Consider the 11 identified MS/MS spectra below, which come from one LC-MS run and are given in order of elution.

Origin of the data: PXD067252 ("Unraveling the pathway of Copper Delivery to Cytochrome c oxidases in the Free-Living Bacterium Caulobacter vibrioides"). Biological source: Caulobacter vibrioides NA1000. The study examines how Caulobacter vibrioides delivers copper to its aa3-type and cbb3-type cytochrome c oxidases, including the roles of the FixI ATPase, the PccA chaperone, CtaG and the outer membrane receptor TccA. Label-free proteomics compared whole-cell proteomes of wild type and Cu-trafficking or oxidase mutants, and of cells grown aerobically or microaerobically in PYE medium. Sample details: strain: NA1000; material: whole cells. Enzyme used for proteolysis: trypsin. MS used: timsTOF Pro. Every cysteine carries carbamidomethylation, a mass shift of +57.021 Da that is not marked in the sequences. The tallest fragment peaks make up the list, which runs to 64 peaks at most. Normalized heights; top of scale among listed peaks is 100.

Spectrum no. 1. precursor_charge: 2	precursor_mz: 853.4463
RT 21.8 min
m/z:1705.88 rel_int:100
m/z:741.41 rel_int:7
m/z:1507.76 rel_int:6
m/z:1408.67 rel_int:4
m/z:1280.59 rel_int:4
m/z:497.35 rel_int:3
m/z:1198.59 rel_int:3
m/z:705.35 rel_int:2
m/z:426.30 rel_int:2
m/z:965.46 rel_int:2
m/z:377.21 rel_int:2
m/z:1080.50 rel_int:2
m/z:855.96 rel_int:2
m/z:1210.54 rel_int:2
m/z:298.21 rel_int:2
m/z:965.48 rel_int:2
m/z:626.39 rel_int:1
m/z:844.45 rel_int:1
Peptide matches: {"VVVKAEDGSETTLETK": "90%"}
Mass error: -0.1 ppm
Explained intensity: 95%
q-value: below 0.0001
Order taken from the database: G8-L13, E14-K16
Peaks accounted for: b3 at 298.21 | y3 at 377.21 | b4 at 426.30 | b5 at 497.35 | b6 at 626.39 | b7 at 741.41 | prec-H2O++ at 844.45 | y9 at 965.48 | y10 at 1080.50 | b12-H2O at 1198.59 | y12 at 1280.59 | y13 at 1408.67 | y14 at 1507.76 | prec at 1705.88

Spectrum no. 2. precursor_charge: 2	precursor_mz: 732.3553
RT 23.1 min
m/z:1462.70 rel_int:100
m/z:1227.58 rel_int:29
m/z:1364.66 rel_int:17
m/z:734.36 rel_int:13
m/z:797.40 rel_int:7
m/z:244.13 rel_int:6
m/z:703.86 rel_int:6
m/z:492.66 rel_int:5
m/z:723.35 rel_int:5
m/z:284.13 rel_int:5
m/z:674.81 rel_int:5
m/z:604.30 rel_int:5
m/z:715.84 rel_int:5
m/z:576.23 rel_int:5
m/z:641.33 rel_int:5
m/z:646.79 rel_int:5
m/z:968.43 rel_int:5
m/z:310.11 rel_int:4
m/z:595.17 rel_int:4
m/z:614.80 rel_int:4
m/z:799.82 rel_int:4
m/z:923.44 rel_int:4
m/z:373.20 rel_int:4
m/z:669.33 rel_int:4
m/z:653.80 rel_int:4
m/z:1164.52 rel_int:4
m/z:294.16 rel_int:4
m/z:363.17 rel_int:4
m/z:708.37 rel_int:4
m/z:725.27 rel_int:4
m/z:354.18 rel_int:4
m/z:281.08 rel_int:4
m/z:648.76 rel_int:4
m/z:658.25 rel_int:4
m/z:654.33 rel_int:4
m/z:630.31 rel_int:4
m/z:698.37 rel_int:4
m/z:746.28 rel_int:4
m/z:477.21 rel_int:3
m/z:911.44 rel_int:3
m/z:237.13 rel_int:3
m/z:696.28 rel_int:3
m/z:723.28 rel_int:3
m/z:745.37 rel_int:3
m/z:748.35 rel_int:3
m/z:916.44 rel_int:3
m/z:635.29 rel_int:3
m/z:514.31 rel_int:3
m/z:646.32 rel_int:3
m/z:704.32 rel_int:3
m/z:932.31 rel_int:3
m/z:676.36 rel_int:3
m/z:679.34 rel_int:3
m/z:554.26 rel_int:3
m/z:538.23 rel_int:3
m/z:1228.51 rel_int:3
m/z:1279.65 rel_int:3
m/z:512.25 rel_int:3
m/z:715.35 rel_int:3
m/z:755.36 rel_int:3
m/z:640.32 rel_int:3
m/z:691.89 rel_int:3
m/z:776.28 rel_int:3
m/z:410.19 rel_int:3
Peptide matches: {"VHGSMGVSVGTGGYR": "90%"}
Mass error: -1.8 ppm
Explained intensity: 11%
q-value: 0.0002
Order taken from the database: V1-H2, G3-G10, T11-R15
Peaks accounted for: b2 at 237.13 | b4-H2O at 363.17 | prec-H2O++ at 723.35 | b10 at 911.44 | y13 at 1227.58

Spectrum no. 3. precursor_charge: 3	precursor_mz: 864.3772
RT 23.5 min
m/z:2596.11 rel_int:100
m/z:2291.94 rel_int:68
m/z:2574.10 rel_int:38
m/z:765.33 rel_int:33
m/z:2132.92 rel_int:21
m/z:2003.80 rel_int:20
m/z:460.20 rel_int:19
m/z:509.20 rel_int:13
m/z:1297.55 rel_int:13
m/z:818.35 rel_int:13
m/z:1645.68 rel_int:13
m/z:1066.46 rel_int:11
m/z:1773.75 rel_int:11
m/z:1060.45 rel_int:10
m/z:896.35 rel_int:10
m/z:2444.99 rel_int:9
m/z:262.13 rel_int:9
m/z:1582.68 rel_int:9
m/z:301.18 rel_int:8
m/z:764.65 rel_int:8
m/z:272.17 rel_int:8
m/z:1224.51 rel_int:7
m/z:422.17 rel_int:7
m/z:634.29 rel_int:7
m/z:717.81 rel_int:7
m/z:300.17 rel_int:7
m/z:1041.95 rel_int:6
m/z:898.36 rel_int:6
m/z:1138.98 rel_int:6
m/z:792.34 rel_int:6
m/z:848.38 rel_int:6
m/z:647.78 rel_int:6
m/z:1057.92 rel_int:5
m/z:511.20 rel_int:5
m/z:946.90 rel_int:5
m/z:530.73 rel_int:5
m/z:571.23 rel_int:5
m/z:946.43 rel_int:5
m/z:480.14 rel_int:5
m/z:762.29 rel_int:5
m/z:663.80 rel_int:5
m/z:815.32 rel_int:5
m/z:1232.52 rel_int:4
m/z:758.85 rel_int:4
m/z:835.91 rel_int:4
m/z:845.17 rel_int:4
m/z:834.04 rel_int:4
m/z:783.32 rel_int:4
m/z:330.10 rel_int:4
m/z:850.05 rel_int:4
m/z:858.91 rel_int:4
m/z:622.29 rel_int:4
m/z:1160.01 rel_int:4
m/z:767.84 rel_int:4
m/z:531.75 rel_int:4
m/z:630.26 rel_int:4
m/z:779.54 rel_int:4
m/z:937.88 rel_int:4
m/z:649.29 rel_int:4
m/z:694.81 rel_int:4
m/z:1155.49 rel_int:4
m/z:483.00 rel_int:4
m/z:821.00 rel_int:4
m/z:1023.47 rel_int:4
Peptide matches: {"IWCKDDQNPHSSNICNISCDK": "99%"}
Mass error: +3.8 ppm
Explained intensity: 47%
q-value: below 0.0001
Order taken from the database: I1-W2, S11-N13, C15-N16
Peaks accounted for: y2 at 262.13 | a2 at 272.17 | b2 at 300.17 | y3 at 422.17 | b3 at 460.20 | y4 at 509.20 | b8++ at 530.73 | y5 at 622.29 | b10++ at 647.78 | y11++ at 649.29 | y12++ at 717.81 | y19+++ at 764.65 | b13-NH3++ at 783.32 | b6 at 818.35 | b14++ at 848.38 | y7 at 896.35 | b7 at 946.43 | b17++ at 1041.95 | b8 at 1060.45 | y18++ at 1066.46 | y11 at 1297.55 | b13 at 1582.68 | y14 at 1645.68 | y15 at 1773.75 | y17 at 2003.80 | y19 at 2291.94 | b20 at 2444.99

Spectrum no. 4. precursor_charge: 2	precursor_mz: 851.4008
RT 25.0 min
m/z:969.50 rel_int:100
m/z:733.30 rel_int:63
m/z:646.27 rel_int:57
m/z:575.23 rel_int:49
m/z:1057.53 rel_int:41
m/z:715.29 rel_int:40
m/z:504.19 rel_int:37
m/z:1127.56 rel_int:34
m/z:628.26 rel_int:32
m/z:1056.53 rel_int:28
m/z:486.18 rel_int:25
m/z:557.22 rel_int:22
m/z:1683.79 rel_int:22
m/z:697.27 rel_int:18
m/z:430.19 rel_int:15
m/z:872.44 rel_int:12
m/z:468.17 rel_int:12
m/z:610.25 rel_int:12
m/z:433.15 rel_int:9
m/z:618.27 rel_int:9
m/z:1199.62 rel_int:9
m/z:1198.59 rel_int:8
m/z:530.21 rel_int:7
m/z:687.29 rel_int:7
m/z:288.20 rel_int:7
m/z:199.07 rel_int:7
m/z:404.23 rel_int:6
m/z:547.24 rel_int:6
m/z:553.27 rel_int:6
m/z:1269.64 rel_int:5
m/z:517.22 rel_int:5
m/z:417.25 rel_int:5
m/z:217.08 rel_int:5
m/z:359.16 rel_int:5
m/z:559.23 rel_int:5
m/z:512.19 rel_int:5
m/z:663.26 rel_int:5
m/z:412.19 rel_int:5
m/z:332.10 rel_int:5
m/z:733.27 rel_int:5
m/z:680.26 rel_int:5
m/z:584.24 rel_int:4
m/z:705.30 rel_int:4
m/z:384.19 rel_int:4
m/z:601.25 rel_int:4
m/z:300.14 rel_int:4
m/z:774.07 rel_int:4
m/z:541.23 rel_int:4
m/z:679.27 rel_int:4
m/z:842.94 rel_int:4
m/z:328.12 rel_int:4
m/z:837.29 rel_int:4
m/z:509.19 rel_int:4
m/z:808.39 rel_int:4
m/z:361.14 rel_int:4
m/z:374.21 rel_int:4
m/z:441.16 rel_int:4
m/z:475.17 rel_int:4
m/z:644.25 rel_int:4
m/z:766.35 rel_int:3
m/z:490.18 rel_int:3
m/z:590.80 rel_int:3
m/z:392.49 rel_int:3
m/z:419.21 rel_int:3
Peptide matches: {"SEDTAAASPPASAEELR": "99%"}
Mass error: +1.0 ppm
Explained intensity: 67%
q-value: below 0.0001
Order taken from the database: S1-E2, P10-E14, L16-R17
Peaks accounted for: b2-H2O at 199.07 | b2 at 217.08 | y2 at 288.20 | b3 at 332.10 | y3 at 417.25 | b4 at 433.15 | b5-H2O at 486.18 | b5 at 504.19 | b6-H2O at 557.22 | b6 at 575.23 | y12-H2O++ at 590.80 | a7 at 618.27 | b7-H2O at 628.26 | b7 at 646.27 | a8 at 705.30 | b8-H2O at 715.29 | b8 at 733.30 | y8 at 872.44 | y9 at 969.50 | y10 at 1056.53 | y11 at 1127.56 | y12 at 1198.59 | y13 at 1269.64

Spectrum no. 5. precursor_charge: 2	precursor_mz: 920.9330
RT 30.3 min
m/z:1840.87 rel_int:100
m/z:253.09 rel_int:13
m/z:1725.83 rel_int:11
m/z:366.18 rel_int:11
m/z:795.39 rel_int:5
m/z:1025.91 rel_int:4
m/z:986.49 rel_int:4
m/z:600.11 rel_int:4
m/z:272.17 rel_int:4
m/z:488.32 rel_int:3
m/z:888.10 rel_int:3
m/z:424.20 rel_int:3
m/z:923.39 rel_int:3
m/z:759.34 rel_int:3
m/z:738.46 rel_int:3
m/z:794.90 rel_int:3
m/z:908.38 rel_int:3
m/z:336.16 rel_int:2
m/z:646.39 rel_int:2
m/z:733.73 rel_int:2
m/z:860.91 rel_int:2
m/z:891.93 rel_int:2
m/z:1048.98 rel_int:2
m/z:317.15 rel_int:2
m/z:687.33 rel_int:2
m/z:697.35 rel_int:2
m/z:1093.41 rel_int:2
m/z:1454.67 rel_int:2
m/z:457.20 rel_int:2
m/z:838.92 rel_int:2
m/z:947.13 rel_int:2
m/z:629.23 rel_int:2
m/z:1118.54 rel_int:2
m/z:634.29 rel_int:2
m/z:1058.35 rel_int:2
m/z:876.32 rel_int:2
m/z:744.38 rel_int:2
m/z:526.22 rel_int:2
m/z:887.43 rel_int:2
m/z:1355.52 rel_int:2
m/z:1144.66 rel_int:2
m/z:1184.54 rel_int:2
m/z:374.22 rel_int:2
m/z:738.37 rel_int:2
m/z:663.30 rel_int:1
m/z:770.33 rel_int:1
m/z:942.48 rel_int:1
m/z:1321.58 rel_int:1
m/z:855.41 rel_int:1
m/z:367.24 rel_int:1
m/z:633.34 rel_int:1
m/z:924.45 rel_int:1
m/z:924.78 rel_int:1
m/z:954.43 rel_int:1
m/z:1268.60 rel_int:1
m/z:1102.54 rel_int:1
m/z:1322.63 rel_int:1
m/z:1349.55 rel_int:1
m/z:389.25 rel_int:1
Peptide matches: {"DHLGPGYDVETHFTPR": "99%"}
Mass error: -1.4 ppm
Explained intensity: 61%
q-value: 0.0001
Order taken from the database: G4-D8, E10-T11, F13-T14, P15-R16
Peaks accounted for: b2 at 253.09 | y2 at 272.17 | b3 at 366.18 | y14++ at 794.90 | y7 at 887.43 | b9 at 954.43 | y8 at 986.49 | b11 at 1184.54 | b12 at 1321.58 | y15 at 1725.83 | prec at 1840.87

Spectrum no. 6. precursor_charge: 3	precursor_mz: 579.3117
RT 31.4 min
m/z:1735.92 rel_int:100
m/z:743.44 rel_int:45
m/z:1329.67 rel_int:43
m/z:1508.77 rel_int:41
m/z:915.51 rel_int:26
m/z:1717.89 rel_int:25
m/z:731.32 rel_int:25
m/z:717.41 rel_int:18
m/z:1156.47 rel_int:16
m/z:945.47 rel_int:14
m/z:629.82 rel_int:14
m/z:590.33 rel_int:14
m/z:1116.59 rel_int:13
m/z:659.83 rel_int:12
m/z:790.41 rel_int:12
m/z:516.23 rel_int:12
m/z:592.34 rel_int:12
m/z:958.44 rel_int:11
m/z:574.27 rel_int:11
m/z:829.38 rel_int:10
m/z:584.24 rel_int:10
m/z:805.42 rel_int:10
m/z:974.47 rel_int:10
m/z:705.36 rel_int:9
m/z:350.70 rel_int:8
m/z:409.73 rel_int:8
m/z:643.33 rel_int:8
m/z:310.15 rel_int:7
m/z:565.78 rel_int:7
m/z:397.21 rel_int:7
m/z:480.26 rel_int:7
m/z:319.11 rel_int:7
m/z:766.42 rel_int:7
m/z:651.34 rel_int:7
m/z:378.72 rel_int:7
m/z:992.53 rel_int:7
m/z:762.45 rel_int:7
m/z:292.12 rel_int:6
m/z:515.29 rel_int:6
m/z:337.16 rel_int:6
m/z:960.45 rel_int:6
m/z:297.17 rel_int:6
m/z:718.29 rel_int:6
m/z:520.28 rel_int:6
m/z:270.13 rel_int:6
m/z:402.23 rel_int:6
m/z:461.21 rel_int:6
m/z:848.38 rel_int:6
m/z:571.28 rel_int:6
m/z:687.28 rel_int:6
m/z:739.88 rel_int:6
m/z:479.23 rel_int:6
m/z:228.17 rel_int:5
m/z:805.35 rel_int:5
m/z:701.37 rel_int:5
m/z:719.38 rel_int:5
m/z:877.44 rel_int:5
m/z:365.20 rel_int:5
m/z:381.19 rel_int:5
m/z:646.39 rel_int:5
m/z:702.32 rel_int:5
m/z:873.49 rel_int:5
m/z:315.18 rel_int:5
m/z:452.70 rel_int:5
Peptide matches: {"KVTAHAHGGDGINAFLK": "90%"}
Mass error: -1.9 ppm
Explained intensity: 35%
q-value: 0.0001
Order taken from the database: K1-V2, T3-D10, G11-I12, F15-K17
Peaks accounted for: b2 at 228.17 | internal-TAH at 310.15 | internal-TAHA at 381.19 | b10-NH3++ at 479.23 | b5-NH3 at 520.28 | y5 at 592.34 | b13++ at 629.82 | y13-H2O++ at 659.83 | y7 at 762.45 | b10 at 974.47 | b14 at 1329.67 | y15 at 1508.77 | prec at 1735.92

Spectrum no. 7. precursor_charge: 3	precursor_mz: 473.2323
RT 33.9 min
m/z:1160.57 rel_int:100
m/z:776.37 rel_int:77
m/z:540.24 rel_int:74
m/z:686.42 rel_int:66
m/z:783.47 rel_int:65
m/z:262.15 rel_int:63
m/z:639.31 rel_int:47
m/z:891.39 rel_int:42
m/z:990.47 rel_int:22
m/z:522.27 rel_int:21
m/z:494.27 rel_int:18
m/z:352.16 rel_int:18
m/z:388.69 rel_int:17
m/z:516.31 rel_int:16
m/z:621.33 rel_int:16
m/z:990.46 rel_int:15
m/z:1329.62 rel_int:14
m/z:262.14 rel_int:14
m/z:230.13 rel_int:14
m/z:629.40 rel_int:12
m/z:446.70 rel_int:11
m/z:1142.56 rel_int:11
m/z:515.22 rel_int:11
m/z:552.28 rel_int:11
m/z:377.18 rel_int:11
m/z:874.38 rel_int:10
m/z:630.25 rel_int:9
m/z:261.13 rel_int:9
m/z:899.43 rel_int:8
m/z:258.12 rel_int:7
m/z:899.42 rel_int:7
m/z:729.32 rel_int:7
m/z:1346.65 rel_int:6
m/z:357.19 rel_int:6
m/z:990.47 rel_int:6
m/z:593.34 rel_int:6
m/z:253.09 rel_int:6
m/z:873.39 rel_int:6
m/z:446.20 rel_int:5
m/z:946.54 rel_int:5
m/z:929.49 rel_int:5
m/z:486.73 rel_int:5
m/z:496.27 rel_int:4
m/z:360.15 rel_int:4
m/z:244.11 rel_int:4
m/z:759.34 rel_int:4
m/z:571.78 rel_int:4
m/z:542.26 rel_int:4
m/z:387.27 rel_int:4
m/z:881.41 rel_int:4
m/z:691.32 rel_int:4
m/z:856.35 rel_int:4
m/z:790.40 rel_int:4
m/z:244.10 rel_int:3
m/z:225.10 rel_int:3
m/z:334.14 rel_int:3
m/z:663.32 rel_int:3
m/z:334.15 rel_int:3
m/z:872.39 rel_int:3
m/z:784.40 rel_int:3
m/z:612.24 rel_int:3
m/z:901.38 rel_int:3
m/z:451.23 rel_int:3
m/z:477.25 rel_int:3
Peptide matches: {"AWGLVDHVYDSR": "99%"}
Mass error: -2.5 ppm
Explained intensity: 61%
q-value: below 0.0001
Order taken from the database: S11-R12
Peaks accounted for: a2 at 230.13 | internal-WG at 244.11 | internal-DH at 253.09 | b2 at 258.12 | y2 at 262.15 | internal-VDH at 352.16 | y3-NH3 at 360.15 | y3 at 377.18 | y6++ at 388.69 | y7++ at 446.20 | internal-VDHV at 451.23 | y8-H2O++ at 486.73 | internal-DHVY at 515.22 | y4 at 540.24 | y9++ at 552.28 | y10-H2O++ at 571.78 | y5 at 639.31 | y6-NH3 at 759.34 | y6 at 776.37 | y7-H2O at 873.39 | y7-NH3 at 874.38 | y7 at 891.39 | y8 at 990.47 | y10-H2O at 1142.56 | y10 at 1160.57 | y11-NH3 at 1329.62 | y11 at 1346.65
Likely also present: YPGLEVIR [z=2] - y3 at 387.27 | y4 at 516.31 | y5 at 629.40 | y6 at 686.42 | y7 at 783.47

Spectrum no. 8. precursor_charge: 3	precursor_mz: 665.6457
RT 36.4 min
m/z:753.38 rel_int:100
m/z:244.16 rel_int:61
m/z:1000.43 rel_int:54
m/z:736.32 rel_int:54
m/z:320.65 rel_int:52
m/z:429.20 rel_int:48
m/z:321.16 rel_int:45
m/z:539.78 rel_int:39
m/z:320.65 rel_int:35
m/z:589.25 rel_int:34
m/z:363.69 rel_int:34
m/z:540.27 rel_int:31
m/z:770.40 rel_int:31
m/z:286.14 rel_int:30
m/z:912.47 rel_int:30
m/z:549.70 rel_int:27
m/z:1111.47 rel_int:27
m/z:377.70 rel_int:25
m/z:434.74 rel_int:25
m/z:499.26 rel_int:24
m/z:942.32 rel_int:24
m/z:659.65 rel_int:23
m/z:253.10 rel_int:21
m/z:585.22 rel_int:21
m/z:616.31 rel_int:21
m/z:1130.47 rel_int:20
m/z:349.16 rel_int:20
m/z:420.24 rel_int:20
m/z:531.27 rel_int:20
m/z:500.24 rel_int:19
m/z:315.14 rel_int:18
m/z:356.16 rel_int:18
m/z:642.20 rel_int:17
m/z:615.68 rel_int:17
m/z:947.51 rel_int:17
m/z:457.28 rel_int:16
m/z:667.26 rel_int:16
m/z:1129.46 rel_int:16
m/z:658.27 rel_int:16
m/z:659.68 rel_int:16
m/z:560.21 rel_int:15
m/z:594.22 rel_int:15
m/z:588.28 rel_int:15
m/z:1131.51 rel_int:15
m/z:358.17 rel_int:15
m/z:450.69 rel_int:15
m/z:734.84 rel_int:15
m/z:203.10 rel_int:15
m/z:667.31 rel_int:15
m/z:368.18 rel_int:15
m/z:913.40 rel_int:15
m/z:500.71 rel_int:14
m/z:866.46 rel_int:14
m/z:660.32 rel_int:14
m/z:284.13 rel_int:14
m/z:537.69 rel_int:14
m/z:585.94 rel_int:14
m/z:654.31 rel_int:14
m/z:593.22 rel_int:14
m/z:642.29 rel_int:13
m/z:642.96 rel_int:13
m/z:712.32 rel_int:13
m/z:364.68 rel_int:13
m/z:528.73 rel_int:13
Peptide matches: {"HPGHPNLLETYFDDDPK": "99%"}
Mass error: -0.9 ppm
Explained intensity: 37%
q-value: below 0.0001
Order taken from the database: H1-H4, P5-N6, T10-Y11, P16-K17
Peaks accounted for: y2 at 244.16 | b6++ at 320.65 | b4 at 429.20 | y8++ at 500.71 | b10-H2O++ at 539.78 | b10-NH3++ at 540.27 | y5 at 589.25 | prec-H2O+++ at 659.65 | y6 at 736.32 | b7 at 753.38 | b8 at 866.46 | y8 at 1000.43 | y9-H2O at 1111.47 | y9 at 1129.46 | y9 M+1 at 1130.47

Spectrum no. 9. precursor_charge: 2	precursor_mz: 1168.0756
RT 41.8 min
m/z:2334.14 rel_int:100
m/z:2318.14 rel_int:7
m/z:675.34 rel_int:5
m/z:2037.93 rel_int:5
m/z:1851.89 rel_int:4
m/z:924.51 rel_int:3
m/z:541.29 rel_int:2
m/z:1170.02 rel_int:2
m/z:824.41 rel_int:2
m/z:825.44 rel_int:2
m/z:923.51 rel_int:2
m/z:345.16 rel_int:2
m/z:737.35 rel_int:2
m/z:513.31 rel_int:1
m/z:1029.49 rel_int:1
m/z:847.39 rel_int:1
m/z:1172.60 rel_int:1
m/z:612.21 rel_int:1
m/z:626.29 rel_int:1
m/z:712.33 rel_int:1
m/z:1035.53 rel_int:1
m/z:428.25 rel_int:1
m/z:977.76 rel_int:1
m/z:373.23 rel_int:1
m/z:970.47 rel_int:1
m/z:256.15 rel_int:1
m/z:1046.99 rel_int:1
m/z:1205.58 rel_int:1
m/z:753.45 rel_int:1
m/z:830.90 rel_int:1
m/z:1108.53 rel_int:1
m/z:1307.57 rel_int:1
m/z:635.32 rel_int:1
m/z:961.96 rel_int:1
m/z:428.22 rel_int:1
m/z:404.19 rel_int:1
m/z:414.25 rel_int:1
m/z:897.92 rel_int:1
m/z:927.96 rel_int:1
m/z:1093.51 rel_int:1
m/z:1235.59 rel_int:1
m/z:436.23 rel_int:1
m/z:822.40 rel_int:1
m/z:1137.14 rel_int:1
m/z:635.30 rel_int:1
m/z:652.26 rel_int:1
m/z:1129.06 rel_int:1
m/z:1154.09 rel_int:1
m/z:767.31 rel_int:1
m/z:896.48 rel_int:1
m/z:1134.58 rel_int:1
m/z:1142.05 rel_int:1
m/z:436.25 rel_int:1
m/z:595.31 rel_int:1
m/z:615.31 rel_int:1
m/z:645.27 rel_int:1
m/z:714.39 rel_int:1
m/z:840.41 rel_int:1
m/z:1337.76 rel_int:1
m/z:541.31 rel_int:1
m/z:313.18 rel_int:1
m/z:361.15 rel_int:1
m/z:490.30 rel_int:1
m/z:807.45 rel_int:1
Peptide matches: {"AILDAGPWVDGNVTSGFQAAM[Oxidation]AK": "90%"}
Mass error: +2.2 ppm
Explained intensity: 11%
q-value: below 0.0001
Order taken from the database: A1-L3, P7-W8, D10-F17, Q18-A19, A20-K23
Peaks accounted for: y4 at 436.23 | b6 at 541.29 | y6 at 635.32 | y8-NH3 at 822.40 | b8 at 824.41 | y17++ at 897.92 | b9 at 923.51 | y19++ at 961.96 | y11-H2O at 1108.53 | y18 at 1851.89 | y20 at 2037.93

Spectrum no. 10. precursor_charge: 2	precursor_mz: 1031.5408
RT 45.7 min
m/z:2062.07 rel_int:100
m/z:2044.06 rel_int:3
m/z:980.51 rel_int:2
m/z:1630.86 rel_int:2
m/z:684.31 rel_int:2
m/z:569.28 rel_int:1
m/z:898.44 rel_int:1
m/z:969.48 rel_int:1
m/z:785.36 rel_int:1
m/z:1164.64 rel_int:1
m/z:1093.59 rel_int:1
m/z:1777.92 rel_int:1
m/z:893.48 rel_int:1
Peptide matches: {"ANVFHDTLALSAALFQTSR": "90%"}
Mass error: +1.3 ppm
Explained intensity: 98%
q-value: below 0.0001
Order taken from the database: A1-V3, A12-R19
Peaks accounted for: b5 at 569.28 | b6 at 684.31 | b7 at 785.36 | y8 at 893.48 | b8 at 898.44 | b9 at 969.48 | y9 at 980.51 | y10 at 1093.59 | y11 at 1164.64 | y15 at 1630.86 | y16 at 1777.92 | prec at 2062.07

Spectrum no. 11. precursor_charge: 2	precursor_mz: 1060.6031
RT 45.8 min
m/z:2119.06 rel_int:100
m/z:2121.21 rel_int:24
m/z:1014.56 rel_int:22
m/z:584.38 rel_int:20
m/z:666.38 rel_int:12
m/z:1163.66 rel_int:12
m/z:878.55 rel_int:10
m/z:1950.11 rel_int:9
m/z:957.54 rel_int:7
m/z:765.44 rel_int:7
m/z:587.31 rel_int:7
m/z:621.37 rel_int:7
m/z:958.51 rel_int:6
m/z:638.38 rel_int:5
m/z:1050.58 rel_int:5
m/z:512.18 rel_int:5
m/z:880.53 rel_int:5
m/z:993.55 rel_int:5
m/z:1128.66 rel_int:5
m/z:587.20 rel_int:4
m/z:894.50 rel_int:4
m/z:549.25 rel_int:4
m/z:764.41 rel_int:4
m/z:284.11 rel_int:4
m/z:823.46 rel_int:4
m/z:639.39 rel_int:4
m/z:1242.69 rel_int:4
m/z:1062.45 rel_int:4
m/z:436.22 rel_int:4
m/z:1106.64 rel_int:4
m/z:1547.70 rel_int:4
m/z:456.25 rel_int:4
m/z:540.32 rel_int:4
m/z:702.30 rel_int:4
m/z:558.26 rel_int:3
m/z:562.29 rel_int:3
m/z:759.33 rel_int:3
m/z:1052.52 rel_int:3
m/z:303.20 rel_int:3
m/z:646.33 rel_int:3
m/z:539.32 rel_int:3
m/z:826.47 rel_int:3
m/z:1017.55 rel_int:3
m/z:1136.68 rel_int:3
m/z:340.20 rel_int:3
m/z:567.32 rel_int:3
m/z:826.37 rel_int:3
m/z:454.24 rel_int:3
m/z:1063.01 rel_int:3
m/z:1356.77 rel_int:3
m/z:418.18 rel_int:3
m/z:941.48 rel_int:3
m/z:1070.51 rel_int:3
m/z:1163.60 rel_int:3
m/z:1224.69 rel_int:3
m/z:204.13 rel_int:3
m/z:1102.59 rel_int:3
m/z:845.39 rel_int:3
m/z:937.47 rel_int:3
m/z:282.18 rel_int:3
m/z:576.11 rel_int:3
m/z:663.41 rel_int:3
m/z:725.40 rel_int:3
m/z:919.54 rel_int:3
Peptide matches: {"GLPADLVVLDLGPFEPALVGK": "99%"}
Mass error: -0.6 ppm
Explained intensity: 33%
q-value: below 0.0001
Order taken from the database: G1-L2, P3-L6, P13-E15, P16-L18, G20-K21
Peaks accounted for: y2 at 204.13 | internal-LPA at 282.18 | y3 at 303.20 | b5-H2O at 436.22 | a6 at 539.32 | b6 at 567.32 | y6 at 584.38 | a7 at 638.38 | b7 at 666.38 | b8 at 765.44 | b9 at 878.55 | y9 at 957.54 | b10 at 993.55 | y10 at 1014.56 | b11 at 1106.64 | b12 at 1163.66 | y12-H2O at 1224.69 | y12 at 1242.69 | y19 at 1950.11